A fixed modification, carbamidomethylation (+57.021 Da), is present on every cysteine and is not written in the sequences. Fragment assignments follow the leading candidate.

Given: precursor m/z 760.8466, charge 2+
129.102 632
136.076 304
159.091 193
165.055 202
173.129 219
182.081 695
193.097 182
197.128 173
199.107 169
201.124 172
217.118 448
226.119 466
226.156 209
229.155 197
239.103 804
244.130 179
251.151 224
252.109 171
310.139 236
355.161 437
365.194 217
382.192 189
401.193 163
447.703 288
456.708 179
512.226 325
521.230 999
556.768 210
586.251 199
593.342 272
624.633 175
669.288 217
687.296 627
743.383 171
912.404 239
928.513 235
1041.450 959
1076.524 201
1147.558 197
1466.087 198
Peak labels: y1 182.081; y2 239.103; y3 310.139; b2 251.151; b3 382.192; b5 586.251; b6 687.296; b8 912.404; b8^2+ 456.708; b9 1041.450; b9^2+ 521.230; b6-H2O 669.288; b8-H2O^2+ 447.703; b9-H2O^2+ 512.226; b10-CH4SO 1076.524; b11-CH4SO 1147.558; int(TP) 199.107; int(PQ) 226.119; int(PQE) 355.161; imm(Y) 136.076
Interpretation: IHMGM[+15.9949]TPQEVAAGY, probability 85%; else IHM[+15.9949]GMTPQEVAAGY, probability 10%
Positional isomers that this scan does not fully resolve.
Share of listed intensity explained: 63%
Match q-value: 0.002
Order not shown by the fragments: I1-H2, G4-M5, P7-Q8, V10-A11

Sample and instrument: This sample is of Caenorhabditis elegans origin. Sample details: strain: syp-4::ha(ie29); gfp::cosa-1(meIs8); genotype: HA-tagged SYP-4, GFP-tagged COSA-1; material: meiotic nuclei from germline; time: young adult (48 hours after L1); medium: peptone-enriched nematode growth medium with E. coli OP50; treatment: bait: anti-HA antibody (SYP-4::HA); extract: anti-HA immunoprecipitation, in-gel digestion. Peptides were produced with chymotrypsin as the protease.